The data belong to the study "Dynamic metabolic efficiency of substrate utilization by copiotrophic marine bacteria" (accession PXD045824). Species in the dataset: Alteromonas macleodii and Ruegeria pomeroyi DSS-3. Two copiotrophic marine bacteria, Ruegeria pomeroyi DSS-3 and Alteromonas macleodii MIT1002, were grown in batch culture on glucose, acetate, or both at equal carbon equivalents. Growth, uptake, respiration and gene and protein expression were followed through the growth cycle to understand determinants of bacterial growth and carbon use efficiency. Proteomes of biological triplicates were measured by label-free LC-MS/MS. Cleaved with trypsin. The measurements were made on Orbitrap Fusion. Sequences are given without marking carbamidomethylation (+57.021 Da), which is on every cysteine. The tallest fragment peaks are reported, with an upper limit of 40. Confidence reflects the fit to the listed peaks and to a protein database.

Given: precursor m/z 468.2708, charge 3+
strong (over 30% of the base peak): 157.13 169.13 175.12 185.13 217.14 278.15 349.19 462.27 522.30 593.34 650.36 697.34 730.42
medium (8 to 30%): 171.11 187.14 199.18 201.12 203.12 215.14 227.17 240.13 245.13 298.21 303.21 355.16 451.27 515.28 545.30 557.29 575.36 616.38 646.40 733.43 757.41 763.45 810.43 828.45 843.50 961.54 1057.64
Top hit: ALEKDLSAILAMK, firm, 99%
Modifications: none; Precursor mass error: +0.3 ppm; Bond coverage: 9 of 12; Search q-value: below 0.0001; Taxon: Ruegeria pomeroyi; Observed mass: 1401.791 Da; Order taken from the database: A1-L2, E3-K4, M12-K13
Interpreted peaks: 157.13 = a2+ | 185.13 = b2+ | 199.18 = internal IL-CO | 201.12 = internal LS | 227.17 = internal IL | 278.15 = y2+ | 298.21 = internal AIL | 349.19 = y3+ | 462.27 = y4+ | 557.29 = b5+ | 575.36 = y5+ | 646.40 = y6+ | 733.43 = y7+ | 757.41 = b7+ | 810.43 = b8-H2O+ | 828.45 = b8+ | 961.54 = y9+